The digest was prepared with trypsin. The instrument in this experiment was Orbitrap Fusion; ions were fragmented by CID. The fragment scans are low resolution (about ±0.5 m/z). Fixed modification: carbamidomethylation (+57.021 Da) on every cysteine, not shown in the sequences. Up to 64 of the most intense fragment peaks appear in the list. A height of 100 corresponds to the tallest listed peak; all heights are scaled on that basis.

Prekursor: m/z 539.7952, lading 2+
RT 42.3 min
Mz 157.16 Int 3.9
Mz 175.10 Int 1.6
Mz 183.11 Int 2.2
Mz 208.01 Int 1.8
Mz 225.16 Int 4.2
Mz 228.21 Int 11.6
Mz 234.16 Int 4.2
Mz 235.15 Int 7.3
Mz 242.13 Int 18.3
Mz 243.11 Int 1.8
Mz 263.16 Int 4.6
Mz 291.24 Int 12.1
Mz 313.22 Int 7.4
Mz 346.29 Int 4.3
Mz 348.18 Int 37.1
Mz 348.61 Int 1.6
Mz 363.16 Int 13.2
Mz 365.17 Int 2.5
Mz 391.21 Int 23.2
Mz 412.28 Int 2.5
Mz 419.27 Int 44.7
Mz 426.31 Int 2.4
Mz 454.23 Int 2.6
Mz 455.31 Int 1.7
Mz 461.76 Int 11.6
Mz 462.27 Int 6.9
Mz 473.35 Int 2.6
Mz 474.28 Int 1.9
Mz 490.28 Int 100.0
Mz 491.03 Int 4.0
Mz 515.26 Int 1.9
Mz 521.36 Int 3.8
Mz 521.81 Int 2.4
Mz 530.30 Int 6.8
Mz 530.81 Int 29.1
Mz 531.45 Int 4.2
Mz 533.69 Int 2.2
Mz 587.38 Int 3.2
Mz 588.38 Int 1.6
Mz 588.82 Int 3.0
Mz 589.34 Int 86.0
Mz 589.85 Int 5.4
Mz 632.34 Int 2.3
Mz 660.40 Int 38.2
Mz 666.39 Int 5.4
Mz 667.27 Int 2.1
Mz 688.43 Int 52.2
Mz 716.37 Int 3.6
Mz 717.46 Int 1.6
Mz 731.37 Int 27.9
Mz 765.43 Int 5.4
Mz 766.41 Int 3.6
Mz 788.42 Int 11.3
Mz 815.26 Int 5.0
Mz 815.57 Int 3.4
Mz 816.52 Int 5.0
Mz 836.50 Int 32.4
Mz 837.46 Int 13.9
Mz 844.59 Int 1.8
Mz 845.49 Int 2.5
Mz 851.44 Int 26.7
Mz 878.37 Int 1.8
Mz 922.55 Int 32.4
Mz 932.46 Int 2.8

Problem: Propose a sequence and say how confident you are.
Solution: GVAYVVAAGGSK
Match confidence: 0.99
Other possibilities: nothing close

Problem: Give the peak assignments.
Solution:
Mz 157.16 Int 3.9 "b2"
Mz 175.10 Int 1.6 "?"
Mz 183.11 Int 2.2 "?"
Mz 208.01 Int 1.8 "?"
Mz 225.16 Int 4.2 "?"
Mz 228.21 Int 11.6 "b3"
Mz 234.16 Int 4.2 "y2"
Mz 235.15 Int 7.3 "?"
Mz 242.13 Int 18.3 "?"
Mz 243.11 Int 1.8 "?"
Mz 263.16 Int 4.6 "?"
Mz 291.24 Int 12.1 "y3"
Mz 313.22 Int 7.4 "?"
Mz 346.29 Int 4.3 "?"
Mz 348.18 Int 37.1 "y4"
Mz 348.61 Int 1.6 "?"
Mz 363.16 Int 13.2 "a4"
Mz 365.17 Int 2.5 "?"
Mz 391.21 Int 23.2 "b4"
Mz 412.28 Int 2.5 "?"
Mz 419.27 Int 44.7 "y5"
Mz 426.31 Int 2.4 "y9^2"
Mz 454.23 Int 2.6 "?"
Mz 455.31 Int 1.7 "?"
Mz 461.76 Int 11.6 "y10^2"
Mz 462.27 Int 6.9 "a5"
Mz 473.35 Int 2.6 "?"
Mz 474.28 Int 1.9 "?"
Mz 490.28 Int 100.0 "y6 or b5"
Mz 491.03 Int 4.0 "?"
Mz 515.26 Int 1.9 "?"
Mz 521.36 Int 3.8 "?"
Mz 521.81 Int 2.4 "?"
Mz 530.30 Int 6.8 "?"
Mz 530.81 Int 29.1 "p-H2O^2"
Mz 531.45 Int 4.2 "?"
Mz 533.69 Int 2.2 "?"
Mz 587.38 Int 3.2 "?"
Mz 588.38 Int 1.6 "?"
Mz 588.82 Int 3.0 "?"
Mz 589.34 Int 86.0 "y7"
Mz 589.85 Int 5.4 "?"
Mz 632.34 Int 2.3 "a7"
Mz 660.40 Int 38.2 "b7"
Mz 666.39 Int 5.4 "?"
Mz 667.27 Int 2.1 "?"
Mz 688.43 Int 52.2 "y8"
Mz 716.37 Int 3.6 "?"
Mz 717.46 Int 1.6 "?"
Mz 731.37 Int 27.9 "b8"
Mz 765.43 Int 5.4 "?"
Mz 766.41 Int 3.6 "?"
Mz 788.42 Int 11.3 "b9"
Mz 815.26 Int 5.0 "?"
Mz 815.57 Int 3.4 "?"
Mz 816.52 Int 5.0 "?"
Mz 836.50 Int 32.4 "?"
Mz 837.46 Int 13.9 "?"
Mz 844.59 Int 1.8 "?"
Mz 845.49 Int 2.5 "b10"
Mz 851.44 Int 26.7 "y9"
Mz 878.37 Int 1.8 "?"
Mz 922.55 Int 32.4 "y10"
Mz 932.46 Int 2.8 "b11"

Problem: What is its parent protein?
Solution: MGS-like domain-containing protein (AB1Y20_021362, A0AB34JLV3), residues 560 to 571.

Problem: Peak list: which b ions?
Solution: b2, b3, b4, b7, b8, b9, b10 and b11.

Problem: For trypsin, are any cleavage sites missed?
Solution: Missed cleavages: none.